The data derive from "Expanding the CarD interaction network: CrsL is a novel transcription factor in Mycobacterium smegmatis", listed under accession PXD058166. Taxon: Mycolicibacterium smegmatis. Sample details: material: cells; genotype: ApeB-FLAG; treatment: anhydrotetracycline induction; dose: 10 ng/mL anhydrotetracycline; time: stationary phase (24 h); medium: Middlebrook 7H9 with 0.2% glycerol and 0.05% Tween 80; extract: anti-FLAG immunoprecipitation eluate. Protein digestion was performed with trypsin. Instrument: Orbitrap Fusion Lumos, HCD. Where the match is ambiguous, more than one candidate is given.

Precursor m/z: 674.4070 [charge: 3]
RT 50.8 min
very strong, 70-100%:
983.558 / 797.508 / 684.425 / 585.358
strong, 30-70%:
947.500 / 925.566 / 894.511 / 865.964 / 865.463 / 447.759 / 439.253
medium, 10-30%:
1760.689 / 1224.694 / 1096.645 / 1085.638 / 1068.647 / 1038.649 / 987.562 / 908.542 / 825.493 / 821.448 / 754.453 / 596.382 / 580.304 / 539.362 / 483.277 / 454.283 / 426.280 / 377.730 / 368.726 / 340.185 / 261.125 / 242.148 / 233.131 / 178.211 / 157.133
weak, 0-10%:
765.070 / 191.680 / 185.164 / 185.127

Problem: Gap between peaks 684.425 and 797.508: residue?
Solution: The step is 113.083; leucine or isoleucine (L/I) has residue mass 113.084 and matches it.

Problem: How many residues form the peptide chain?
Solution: It has 20 residues.

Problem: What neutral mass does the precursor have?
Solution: The m/z less the proton mass (1.00728), all multiplied by 3, is 2020.199 Da.

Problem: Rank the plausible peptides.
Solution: RVAVIGTGASAIQIVPEIVK (prob. 99%)

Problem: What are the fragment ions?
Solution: [(585.358, "y5"), (684.425, "y6"), (797.508, "y7"), (925.566, "y8"), (1038.649, "y9"), (426.280, "b4"), (539.362, "b5"), (596.382, "b6"), (754.453, "b8"), (377.730, "b8^2"), (825.493, "b9"), (983.558, "b11"), (1096.645, "b12"), (1224.694, "b13"), (908.542, "y8-17"), (454.283, "y8-18^2"), (368.726, "b8-18^2"), (894.511, "b10-18"), (447.759, "b10-18^2"), (483.277, "b11-18^2"), (1068.647, "a12"), (157.133, "int. AI-28"), (185.127, "int. AI"), (242.148, "int. IQ"), (340.185, "int. PEI"), (439.253, "int. IVPE")]

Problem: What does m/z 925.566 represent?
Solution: The peak at m/z 925.566 is y8: the last 8 residues (QIVPEIVK), charge 1+.

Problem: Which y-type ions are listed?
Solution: y5, y6, y7, y8 and y9.

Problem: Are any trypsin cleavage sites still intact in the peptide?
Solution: 1; cleavage was missed after R1.

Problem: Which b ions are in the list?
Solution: b4, b5, b6, b8, b9, b11, b12 and b13.